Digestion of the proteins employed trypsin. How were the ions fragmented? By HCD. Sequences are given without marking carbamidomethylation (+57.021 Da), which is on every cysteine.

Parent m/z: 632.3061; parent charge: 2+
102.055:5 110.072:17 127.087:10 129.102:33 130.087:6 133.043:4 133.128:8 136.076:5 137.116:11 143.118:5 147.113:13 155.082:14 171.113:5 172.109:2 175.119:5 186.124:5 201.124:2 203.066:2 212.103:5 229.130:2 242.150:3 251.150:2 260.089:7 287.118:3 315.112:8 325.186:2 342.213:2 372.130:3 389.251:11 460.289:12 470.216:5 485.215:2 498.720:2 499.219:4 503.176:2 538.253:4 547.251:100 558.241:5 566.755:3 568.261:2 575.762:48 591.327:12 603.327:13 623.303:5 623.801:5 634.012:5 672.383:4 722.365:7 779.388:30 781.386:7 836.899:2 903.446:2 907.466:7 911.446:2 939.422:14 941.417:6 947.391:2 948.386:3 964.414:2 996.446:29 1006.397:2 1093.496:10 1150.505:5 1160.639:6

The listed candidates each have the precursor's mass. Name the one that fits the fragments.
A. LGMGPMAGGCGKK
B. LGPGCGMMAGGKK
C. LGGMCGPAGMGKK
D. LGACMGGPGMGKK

B = LGPGCGMMAGGKK. b and y ions with a match: 6 for A, 17 for B, 7 for C and 7 for D.

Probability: 99%
Ions assigned: 127.087 = internal GP-CO, 129.102 = y1-H2O, 130.087 = y1-NH3, 133.043 = imm(C(cam)), 143.118 = a2, 147.113 = y1, 155.082 = internal GP, 171.113 = b2, 186.124 = internal GK, 212.103 = internal GPG, 315.112 = internal PGC, 325.186 = b4, 389.251 = y4, 460.289 = y5, 470.216 = y9++, 485.215 = b5, 498.720 = y10++, 503.176 = internal PGCGM, 547.251 = y11++, 575.762 = y12++, 591.327 = y6, 623.303 = precursor-H2O++, 623.801 = precursor-H2O++ iso1, 722.365 = y7, 779.388 = y8, 939.422 = y9, 996.446 = y10, 1093.496 = y11, 1150.505 = y12